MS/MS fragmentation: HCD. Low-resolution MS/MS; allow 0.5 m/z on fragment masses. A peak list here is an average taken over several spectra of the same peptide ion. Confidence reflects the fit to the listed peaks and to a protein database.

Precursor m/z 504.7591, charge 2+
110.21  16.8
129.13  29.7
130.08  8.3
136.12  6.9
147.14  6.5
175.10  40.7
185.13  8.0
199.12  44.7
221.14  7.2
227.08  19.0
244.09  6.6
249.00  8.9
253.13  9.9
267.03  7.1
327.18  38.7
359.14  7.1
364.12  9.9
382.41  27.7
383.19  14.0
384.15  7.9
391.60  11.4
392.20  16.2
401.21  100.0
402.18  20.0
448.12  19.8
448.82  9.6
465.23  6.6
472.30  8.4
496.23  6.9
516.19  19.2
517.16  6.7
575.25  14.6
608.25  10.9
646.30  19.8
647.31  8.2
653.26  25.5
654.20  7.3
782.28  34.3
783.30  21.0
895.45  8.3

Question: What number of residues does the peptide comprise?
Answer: The peptide is 8 residues long.

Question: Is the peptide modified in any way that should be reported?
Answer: No, nothing to report.

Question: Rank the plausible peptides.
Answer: LLEHDPER 99%

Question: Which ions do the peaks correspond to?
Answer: y1 = 175.10, a2 = 199.12, b2 = 227.08, y5 2+ = 327.18, y6 2+ = 391.60, y3 = 401.21, y3 isotope = 402.18, y7 2+ = 448.12, a4 = 465.23, y4 = 516.19, y4 isotope = 517.16, b5 = 608.25, y5 = 653.26, y5 isotope = 654.20, y6 = 782.28, y6 isotope = 783.30, y7 = 895.45

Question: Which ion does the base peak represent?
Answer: m/z 401.21 is assigned as y3, that is, the last 3 residues (PER), charge 1+.

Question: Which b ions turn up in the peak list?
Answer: b2 and b5.

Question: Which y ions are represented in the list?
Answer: y1, y3, y4, y5, y6 and y7.